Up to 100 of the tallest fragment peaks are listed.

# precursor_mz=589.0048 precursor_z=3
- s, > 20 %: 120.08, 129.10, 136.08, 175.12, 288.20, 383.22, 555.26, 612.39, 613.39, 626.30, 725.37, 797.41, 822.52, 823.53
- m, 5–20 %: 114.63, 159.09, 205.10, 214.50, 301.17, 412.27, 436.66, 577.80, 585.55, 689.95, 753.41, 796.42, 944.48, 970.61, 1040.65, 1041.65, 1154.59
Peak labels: 120.08 = imm F | 159.09 = imm W | 175.12 = y1 | 383.22 = y3 | 555.26 = y5 | 612.39 = b5 | 626.30 = y6 | 725.37 = y7 | 796.42 = y8 | 822.52 = b7 | 823.53 = b7 13C | 1040.65 = b9 | 1041.65 = b9 13C
Leading candidate: KAWLIPLFAVAGDHAR 99%
Modifications: none
Formula: C84H129N23O19
Monoisotopic mass: 1763.9835 Da
Cleavages seen: 8 of 15
Protein: Sirohydrochlorin cobaltochelatase (C3Y92_13805, A0A4P6I302)
Precursor neutral mass: 1763.993 Da
Stretches of unproven order: K1-I5, P6-L7, G12-D13, H14-A15

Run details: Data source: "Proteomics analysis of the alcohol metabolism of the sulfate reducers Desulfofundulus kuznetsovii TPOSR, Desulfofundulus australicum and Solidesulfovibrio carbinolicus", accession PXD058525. Conditions of this sample: material: cells; genotype: wild type; treatment: electron donor: methanol; dose: 20 mM; medium: sulfate basal medium with cobalt and vitamin B12; time: mid-exponential phase. Digest: trypsin. MS2 spectra: HCD, acquired on Orbitrap Exploris 480.